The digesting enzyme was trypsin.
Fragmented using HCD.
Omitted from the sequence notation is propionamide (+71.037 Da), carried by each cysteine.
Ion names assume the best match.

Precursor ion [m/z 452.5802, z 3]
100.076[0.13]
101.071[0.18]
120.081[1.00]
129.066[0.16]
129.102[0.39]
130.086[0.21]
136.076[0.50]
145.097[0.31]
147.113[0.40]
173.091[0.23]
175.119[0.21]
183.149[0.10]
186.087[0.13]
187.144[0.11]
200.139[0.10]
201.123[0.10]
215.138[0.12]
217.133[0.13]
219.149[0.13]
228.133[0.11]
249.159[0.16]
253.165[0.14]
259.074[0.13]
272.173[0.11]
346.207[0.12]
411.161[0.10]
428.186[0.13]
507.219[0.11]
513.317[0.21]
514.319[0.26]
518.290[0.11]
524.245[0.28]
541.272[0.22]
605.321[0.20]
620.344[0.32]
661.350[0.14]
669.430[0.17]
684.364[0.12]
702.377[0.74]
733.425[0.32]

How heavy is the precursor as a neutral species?
The calculation (m/z − 1.00728) × 3 returns 1354.719 Da.

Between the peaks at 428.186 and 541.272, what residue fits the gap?
The separation is 113.086, consistent with leucine or isoleucine (L/I) at residue mass 113.084.

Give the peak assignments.
147.11 -> y1+; 145.10 -> y3++; 346.21 -> y4+; 518.29 -> y6+; 605.32 -> y7+; 702.38 -> y8+; 129.07 -> b2+; 186.09 -> b3+; 428.19 -> b5+; 541.27 -> b6+; 129.10 -> y1-H2O+; 130.09 -> y1-NH3+; 200.14 -> y2-H2O+; 201.12 -> y2-NH3+; 684.36 -> y8-H2O+; 411.16 -> b5-NH3+; 524.25 -> b6-NH3+; 101.07 -> a2+

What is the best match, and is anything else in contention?
GAGQNIIPSATGAAK (99%)

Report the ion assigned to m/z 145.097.
That peak, m/z 145.097, is y3++: the last 3 residues (AAK), charge 2+.

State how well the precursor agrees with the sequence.
Taking 452.5808 as the calculated m/z, the error equals -1.3 ppm.